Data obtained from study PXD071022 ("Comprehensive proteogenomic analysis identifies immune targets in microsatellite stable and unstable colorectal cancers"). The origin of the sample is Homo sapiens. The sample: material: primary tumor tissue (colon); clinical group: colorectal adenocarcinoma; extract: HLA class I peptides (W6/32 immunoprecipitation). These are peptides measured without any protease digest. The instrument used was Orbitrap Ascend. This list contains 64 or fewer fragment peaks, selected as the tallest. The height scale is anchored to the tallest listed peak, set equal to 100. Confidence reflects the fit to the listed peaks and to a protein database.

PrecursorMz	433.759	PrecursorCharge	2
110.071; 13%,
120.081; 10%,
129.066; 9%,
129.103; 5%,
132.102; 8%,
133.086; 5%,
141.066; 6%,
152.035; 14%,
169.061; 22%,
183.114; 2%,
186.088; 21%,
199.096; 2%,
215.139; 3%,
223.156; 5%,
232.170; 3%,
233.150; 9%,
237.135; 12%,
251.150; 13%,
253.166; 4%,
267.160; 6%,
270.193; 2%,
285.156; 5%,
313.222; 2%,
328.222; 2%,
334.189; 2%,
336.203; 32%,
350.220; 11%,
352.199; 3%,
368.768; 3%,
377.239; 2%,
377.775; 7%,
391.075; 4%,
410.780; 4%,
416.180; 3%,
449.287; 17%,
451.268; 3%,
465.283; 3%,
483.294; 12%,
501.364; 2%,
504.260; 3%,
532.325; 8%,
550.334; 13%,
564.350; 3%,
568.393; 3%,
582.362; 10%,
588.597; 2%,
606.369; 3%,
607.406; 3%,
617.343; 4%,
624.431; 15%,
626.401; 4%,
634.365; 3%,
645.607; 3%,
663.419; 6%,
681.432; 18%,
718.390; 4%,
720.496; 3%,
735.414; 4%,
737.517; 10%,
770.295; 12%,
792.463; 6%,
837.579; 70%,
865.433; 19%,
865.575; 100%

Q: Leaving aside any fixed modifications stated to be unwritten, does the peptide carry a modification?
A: No.

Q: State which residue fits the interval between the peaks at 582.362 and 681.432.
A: Observed difference: 99.070. Matching residue: valine (V). Residue mass: 99.068.

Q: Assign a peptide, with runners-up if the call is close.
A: GQVVHLTL, high, 99%

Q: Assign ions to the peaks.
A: 110.071 -> immonium H, 132.102 -> y1, 169.061 -> b2-NH3, 186.088 -> b2, 215.139 -> y2-H2O, 233.150 -> y2, 285.156 -> b3, 328.222 -> y3-H2O, 334.189 -> int HLT-H2O, 336.203 -> int VVH, 350.220 -> int VHL, 352.199 -> int HLT, 449.287 -> int VVHL, 451.268 -> int VHLT, 465.283 -> y4-H2O, 483.294 -> y4, 504.260 -> b5-NH3, 564.350 -> y5-H2O, 582.362 -> y5, 606.369 -> a6, 617.343 -> b6-NH3, 634.365 -> b6, 663.419 -> y6-H2O, 681.432 -> y6, 718.390 -> b7-NH3, 735.414 -> b7, 792.463 -> y7-NH3

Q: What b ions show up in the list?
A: b2, b3, b6 and b7.